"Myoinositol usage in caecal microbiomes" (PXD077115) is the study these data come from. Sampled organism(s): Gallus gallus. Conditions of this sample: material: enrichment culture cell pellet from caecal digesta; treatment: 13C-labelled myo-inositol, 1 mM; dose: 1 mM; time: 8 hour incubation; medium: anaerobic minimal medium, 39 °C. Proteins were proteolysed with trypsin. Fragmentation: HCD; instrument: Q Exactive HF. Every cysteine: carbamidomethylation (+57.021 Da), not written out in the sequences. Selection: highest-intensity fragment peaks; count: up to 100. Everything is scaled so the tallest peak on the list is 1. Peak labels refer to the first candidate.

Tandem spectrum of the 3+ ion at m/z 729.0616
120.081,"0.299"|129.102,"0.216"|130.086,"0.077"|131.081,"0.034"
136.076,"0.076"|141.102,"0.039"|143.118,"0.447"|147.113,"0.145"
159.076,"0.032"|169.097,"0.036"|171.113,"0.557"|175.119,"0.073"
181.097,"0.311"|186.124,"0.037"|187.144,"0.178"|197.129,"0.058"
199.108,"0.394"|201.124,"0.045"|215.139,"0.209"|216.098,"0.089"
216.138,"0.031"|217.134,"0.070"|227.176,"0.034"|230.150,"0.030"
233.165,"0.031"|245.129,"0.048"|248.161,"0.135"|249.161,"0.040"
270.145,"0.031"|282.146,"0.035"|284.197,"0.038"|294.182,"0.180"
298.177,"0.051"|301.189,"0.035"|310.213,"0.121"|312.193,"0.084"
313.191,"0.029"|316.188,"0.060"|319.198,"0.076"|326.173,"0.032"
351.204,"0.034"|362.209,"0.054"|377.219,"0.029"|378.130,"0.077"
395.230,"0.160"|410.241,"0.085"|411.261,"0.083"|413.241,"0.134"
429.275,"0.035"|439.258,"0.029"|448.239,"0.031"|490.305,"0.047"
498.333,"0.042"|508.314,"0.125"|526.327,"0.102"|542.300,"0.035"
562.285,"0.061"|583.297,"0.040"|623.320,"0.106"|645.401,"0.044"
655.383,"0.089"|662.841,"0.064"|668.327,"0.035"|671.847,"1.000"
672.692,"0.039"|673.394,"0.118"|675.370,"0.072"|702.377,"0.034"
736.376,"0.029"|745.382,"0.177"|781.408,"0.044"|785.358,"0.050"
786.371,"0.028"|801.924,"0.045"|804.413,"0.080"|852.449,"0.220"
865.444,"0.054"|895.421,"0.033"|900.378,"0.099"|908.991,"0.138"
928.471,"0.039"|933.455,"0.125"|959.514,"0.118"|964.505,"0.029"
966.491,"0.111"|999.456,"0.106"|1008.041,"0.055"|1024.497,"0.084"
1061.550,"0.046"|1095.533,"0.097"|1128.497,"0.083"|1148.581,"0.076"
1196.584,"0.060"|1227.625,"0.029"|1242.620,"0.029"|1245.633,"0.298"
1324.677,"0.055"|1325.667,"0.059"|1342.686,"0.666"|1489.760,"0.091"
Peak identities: {"120.081": "imm. F", "129.102": "y1-H2O", "130.086": "y1-NH3", "141.102": "int AP-CO", "143.118": "a2", "147.113": "y1", "169.097": "int AP", "171.113": "b2", "181.097": "int PT-H2O", "187.144": "int TI-CO", "197.129": "int TI-H2O", "199.108": "int PT", "215.139": "int TI", "217.134": "int FP-CO", "230.150": "y2-H2O", "245.129": "int FP", "248.161": "y2", "270.145": "int APT", "282.146": "int PPS", "294.182": "int PTI-H2O", "298.177": "int TIT-H2O", "301.189": "y3-H2O", "312.193": "int PTI", "316.188": "int TIT", "319.198": "y3", "351.204": "b4-H2O", "362.209": "int TLF", "410.241": "int PPSK", "413.241": "int PTIT", "429.275": "int TITL", "448.239": "y4", "526.327": "int PTITL", "562.285": "y5", "623.320": "y11++", "662.841": "y12-H2O++", "668.327": "int PPSKEE", "671.847": "y12++", "673.394": "int PTITLF", "675.370": "y6", "736.376": "y13-H2O++", "745.382": "y13++", "801.924": "y14++", "804.413": "y7", "852.449": "y15++", "908.991": "y16++", "933.455": "y8", "959.514": "y17++", "1008.041": "y18++", "1061.550": "y9", "1148.581": "y10", "1227.625": "y11-H2O", "1245.633": "y11", "1324.677": "y12-H2O", "1325.667": "y12-NH3", "1342.686": "y12", "1489.760": "y13"}
Peptide candidates: {"VAPTITLFPPSKEELNEATK": 0.99}
Elemental formula: C99H161N23O32
Error: -2.2 ppm
Matched intensity: 76%
Measured neutral mass: 2184.163 Da
Residues the ladder does not order: V1-A2